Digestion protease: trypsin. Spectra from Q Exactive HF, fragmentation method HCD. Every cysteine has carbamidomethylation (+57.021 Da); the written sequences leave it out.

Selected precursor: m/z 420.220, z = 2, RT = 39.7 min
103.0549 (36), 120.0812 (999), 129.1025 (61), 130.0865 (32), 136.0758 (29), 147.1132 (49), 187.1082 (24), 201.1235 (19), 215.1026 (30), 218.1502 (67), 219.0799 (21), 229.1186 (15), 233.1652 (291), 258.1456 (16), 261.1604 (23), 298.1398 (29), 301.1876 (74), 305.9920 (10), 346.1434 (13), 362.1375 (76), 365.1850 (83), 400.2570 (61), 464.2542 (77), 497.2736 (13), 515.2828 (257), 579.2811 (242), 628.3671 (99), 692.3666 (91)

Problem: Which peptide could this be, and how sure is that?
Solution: FLDVM(+15.99)AK [99%]

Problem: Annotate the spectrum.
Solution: Imm-F 120.0812; a2 233.1652; y5-CH4SO 515.2828; y5 579.2811; y6-CH4SO 628.3671; y6 692.3666; y3 365.1850; y4 464.2542; int DVM(+15.99) 362.1375; y3-CH4SO 301.1876; y2 218.1502; y1-H2O 129.1025; y4-CH4SO 400.2570; y1 147.1132; y1-NH3 130.0865; int DV 215.1026; int DV-CO 187.1082; b2 261.1604; int M(+15.99)A 219.0799; y2-NH3 201.1235; int LD 229.1186